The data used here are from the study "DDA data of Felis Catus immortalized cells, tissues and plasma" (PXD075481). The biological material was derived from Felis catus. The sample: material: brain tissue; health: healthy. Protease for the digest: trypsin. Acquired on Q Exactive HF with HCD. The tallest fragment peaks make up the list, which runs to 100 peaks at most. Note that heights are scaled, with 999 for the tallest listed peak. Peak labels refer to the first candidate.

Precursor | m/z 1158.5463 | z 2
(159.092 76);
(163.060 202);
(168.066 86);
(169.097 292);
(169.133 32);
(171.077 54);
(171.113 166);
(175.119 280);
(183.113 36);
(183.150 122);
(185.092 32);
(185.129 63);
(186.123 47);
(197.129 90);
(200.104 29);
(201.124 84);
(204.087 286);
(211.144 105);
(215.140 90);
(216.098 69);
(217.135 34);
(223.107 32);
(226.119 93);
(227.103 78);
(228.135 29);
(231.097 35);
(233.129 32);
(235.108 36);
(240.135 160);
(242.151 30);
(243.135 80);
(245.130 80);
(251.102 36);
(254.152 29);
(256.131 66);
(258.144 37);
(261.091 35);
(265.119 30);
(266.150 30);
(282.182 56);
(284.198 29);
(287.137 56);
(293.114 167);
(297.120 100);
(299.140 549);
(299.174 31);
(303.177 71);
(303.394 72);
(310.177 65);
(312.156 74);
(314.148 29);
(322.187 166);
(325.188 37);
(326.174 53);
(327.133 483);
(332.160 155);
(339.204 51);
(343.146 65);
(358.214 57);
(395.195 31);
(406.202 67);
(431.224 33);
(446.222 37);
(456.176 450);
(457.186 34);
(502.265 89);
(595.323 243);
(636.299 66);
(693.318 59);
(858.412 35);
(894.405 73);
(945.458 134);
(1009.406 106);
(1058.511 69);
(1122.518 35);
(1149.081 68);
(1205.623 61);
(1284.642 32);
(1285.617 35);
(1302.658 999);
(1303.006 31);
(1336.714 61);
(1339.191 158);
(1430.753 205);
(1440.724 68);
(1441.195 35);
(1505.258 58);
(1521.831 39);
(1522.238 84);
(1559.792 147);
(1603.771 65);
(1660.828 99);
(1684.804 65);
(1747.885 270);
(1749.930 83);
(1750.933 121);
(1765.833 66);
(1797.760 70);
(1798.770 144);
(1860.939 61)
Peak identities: {"175.119": "y1", "183.113": "int(IS-H2O)", "201.124": "int(IS)", "215.140": "int(EI-CO)", "217.135": "int(PF-CO)", "223.107": "int(SY-CO)", "231.097": "int(TE)", "240.135": "int(EK-H2O)", "243.135": "int(EI)", "245.130": "int(PF)", "251.102": "int(SY)", "258.144": "int(EK)", "261.091": "int(ME)", "265.119": "int(YE-CO)", "293.114": "int(YE)", "299.140": "a2", "322.187": "y2", "327.133": "b2", "358.214": "int(PFL)", "446.222": "int(STEK)", "456.176": "b3", "502.265": "int(EKPF)", "858.412": "y6", "945.458": "y7", "1284.642": "y10-H2O", "1285.617": "y10-NH3", "1302.658": "y10", "1430.753": "y11", "1440.724": "b12-H2O", "1559.792": "y12", "1603.771": "b13-H2O", "1660.828": "y13", "1747.885": "y14", "1860.939": "y15"}
Candidate sequences:
  YYEISTEKPFLSYLMEFR (90%)
PTMs: none
Calculated mass: 2315.1184 Da
Precursor mass error: -17.4 ppm
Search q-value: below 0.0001